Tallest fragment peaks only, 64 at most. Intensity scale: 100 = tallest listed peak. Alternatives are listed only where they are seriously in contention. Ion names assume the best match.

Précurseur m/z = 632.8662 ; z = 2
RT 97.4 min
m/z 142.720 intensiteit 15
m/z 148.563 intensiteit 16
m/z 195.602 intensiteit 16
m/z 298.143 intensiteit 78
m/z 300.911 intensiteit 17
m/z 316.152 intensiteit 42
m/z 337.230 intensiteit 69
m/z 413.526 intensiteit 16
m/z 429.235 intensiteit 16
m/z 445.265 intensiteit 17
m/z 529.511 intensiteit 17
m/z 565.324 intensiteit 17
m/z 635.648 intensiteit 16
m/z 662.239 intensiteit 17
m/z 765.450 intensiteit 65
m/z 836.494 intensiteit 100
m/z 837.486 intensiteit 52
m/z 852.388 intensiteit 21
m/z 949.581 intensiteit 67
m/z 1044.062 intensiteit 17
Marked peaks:
  337.23 y3
  765.45 y7
  836.49 y8
  949.58 y9
  316.15 b3
  429.24 b4
  298.14 b3-H2O
Assignment: DSLLASLLDGVR(+6.02)
Match probability: 90%
Not ruled out: none
Modifications: a heavy SILAC label on R12 | Mass error: +3.8 ppm | Matched intensity: 63% | Bond coverage: 4 of 11 | From protein: DnaJ homolog subfamily C member 13 (DNAJC13, O75165) | Position in protein: 312-323 | Precursor neutral mass: 1263.718 Da | Order taken from the database: D1-L3, S6-D9, G10-R12

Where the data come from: organism=Homo sapiens. The sample: strain: SNU-16; material: cells; health: stomach cancer; fraction: fraction 6. The proteins underwent trypsin digestion. Spectra were recorded on Q Exactive using HCD fragmentation.